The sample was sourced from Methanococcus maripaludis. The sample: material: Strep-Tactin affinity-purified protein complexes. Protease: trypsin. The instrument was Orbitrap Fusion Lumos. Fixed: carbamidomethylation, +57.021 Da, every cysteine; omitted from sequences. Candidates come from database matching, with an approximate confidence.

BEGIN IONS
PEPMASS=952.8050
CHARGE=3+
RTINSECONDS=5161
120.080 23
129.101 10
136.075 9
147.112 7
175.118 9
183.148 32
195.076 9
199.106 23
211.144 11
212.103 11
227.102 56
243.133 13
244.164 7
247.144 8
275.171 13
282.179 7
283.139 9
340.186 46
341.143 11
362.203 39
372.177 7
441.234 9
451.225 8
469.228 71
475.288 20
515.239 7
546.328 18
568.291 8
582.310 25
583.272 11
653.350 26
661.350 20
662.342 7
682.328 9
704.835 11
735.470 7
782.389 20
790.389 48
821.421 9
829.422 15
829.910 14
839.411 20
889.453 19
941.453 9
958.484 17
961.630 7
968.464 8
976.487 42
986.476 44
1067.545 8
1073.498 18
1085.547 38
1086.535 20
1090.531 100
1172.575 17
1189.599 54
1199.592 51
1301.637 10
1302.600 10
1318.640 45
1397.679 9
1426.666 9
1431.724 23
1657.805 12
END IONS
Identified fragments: 147.112 (y1 +K) | 275.171 (y3 +GA) | 362.203 (y4 +S) | 475.288 (y5 +I) | 546.328 (y6 +A) | 661.350 (y7 +D) | 790.389 (y8 +E) | 889.453 (y9 +V) | 976.487 (y10 +S) | 1090.531 (y11 +N) | 1189.599 (y12 +V) | 1318.640 (y13 +E) | 1431.724 (y14 +L) | 1657.805 (y16 +PE) | 829.422 (y16^2) | 211.144 (b2 +PI) | 340.186 (b3 +E) | 469.228 (b4 +E) | 582.310 (b5 +L) | 653.350 (b6 +A) | 782.389 (b7 +E) | 839.411 (b8 +G) | 986.476 (b9 +F) | 1085.547 (b10 +V) | 1199.592 (b11 +N) | 129.101 (y1-18) | 958.484 (y10-18) | 1073.498 (y11-17) | 1172.575 (y12-17) | 968.464 (b9-18) | 1067.545 (b10-18) | 183.148 (a2) | 441.234 (a4) | 199.106 (internal-PE-28) | 212.103 (internal-NP) | 227.102 (internal-PE) | 243.133 (internal-IE) | 247.144 (internal-FV) | 341.143 (internal-NPE) | 372.177 (internal-IEE) | 568.291 (internal-PELEV) | 120.080 (Imm-F)
Candidate peptides: {"PIEELAEGFVNPELEVNSVEDAISGAK": "very high"}
Elemental formula: C125H198N30O46 | Theoretical neutral mass: 2855.4076 Da | Error: -5.1 ppm | Bond coverage: 23 of 26 | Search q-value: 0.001 | Organism: Methanococcus maripaludis | Residues whose order the peaks leave open: P1-I2, P12-E13, G25-A26